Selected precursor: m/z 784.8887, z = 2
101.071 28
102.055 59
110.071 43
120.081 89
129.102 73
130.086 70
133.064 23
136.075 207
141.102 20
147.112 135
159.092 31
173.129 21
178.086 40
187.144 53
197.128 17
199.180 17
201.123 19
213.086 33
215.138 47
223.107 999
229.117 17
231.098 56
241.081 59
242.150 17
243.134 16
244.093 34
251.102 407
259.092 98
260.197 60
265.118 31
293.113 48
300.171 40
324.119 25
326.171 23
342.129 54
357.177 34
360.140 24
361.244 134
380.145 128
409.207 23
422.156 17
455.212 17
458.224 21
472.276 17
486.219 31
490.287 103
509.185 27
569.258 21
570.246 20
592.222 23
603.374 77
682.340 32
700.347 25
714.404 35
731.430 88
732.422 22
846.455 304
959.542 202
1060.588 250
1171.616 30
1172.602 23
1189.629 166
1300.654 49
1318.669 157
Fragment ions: [(223.11, "a2"), (251.10, "b2"), (846.46, "y7"), (1060.59, "y9"), (136.08, "immonium Y"), (959.54, "y8"), (1189.63, "y10"), (1318.67, "y11"), (147.11, "y1"), (361.24, "y3"), (380.15, "b3"), (490.29, "y4"), (259.09, "int EE"), (731.43, "y6"), (603.37, "y5"), (129.10, "y1-H2O"), (130.09, "y1-NH3"), (260.20, "y2"), (241.08, "int EE-H2O"), (102.06, "immonium E"), (231.10, "int ET"), (342.13, "int EET-H2O"), (187.14, "int TL-CO"), (1300.65, "y11-H2O"), (293.11, "int YE"), (215.14, "int TL"), (714.40, "y6-NH3"), (244.09, "int DQ"), (357.18, "int LDQ"), (213.09, "int ET-H2O"), (486.22, "int DQLE"), (265.12, "int YE-CO"), (1171.62, "y10-H2O"), (101.07, "immonium Q"), (509.19, "b4"), (360.14, "int EET"), (1172.60, "y10-NH3"), (592.22, "b5-H2O"), (458.22, "int TLDQ"), (201.12, "int LD-CO"), (197.13, "int TL-H2O"), (229.12, "int LD"), (242.15, "int QL"), (422.16, "int YEE"), (472.28, "y4-H2O"), (243.13, "int LE")]
Top candidate: SYEETLDQLETLK (prob. 99%)
Modifications: none
Molecular formula: C68H109N15O27
Calculated mass: 1567.7617 Da
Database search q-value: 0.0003
Cleavage: one end was not made by the enzyme
Residues the ladder does not order: S1-Y2

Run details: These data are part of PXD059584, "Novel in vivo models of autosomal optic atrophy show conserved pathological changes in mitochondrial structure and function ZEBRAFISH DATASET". The sample is from Danio rerio. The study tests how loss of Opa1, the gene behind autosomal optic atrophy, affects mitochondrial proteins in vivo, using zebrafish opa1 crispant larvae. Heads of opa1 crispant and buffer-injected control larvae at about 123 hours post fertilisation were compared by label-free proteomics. Experimental condition: material: larval heads. Proteins were subjected to digestion with trypsin. Note that the instrument was Q Exactive. Peaks come from MaxQuant's processed lists, in which most multiply charged fragments are given as 1+.